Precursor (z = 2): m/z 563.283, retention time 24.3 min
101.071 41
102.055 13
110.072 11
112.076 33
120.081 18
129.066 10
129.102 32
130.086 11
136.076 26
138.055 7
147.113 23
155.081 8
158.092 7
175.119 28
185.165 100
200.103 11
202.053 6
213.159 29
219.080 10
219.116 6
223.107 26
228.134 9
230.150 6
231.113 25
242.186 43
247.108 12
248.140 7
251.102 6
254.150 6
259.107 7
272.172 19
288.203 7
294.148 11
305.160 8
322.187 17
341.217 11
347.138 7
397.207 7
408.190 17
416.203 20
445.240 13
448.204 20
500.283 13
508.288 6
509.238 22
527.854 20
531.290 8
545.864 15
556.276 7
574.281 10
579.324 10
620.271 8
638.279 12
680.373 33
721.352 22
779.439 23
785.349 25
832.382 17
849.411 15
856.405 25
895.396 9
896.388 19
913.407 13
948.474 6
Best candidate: LVQFETNM[Oxidation]K
How sure: 0.99
Mods: oxidation on M8 | Chemical formula: C49H80N12O16S | Intensity explained: 47% | Protein: Mitochondrial amidoxime reducing component 2 (MTARC2, Q969Z3) | Position in protein: 179-187 | Neutral mass: 1124.551 Da | Order taken from the database: L1-V2
Labelled peaks:
101.071 41 imm Q
102.055 13 imm E
110.072 11 n/a
112.076 33 n/a
120.081 18 imm F
129.066 10 n/a
129.102 32 y1-H2O
130.086 11 y1-NH3
136.076 26 n/a
138.055 7 n/a
147.113 23 y1
155.081 8 n/a
158.092 7 n/a
175.119 28 n/a
185.165 100 a2
200.103 11 n/a
202.053 6 n/a
213.159 29 b2
219.080 10 n/a
219.116 6 n/a
223.107 26 n/a
228.134 9 n/a
230.150 6 y2-CH4SO
231.113 25 n/a
242.186 43 n/a
247.108 12 n/a
248.140 7 n/a
251.102 6 n/a
254.150 6 n/a
259.107 7 n/a
272.172 19 n/a
288.203 7 n/a
294.148 11 y2
305.160 8 n/a
322.187 17 n/a
341.217 11 b3
347.138 7 n/a
397.207 7 n/a
408.190 17 y3
416.203 20 n/a
445.240 13 y4-CH4SO
448.204 20 y7-H2O 2+
500.283 13 n/a
508.288 6 n/a
509.238 22 y4
527.854 20 n/a
531.290 8 n/a
545.864 15 n/a
556.276 7 n/a
574.281 10 y5-CH4SO
579.324 10 n/a
620.271 8 y5-H2O
638.279 12 y5
680.373 33 n/a
721.352 22 y6-CH4SO
779.439 23 n/a
785.349 25 y6
832.382 17 n/a
849.411 15 y7-CH4SO
856.405 25 n/a
895.396 9 y7-H2O
896.388 19 y7-NH3
913.407 13 y7
948.474 6 y8-CH4SO
Looks chimeric with: GAAM[Oxidation]VTAVAYR, charge 2, m/z 563.29; its peaks: b2 129.066, y1 175.119, b3 200.103, b4 347.138, y4 508.288, y5 579.324, y6 680.373, y7 779.439

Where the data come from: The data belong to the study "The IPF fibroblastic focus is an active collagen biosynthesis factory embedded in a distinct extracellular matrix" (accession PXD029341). The analysed material came from Homo sapiens. Experimental condition: material: lung tissue, laser capture microdissected; clinical group: non-fibrotic control. Digested with trypsin. The mass spectrometer used was Q Exactive HF, with HCD as the fragmentation method.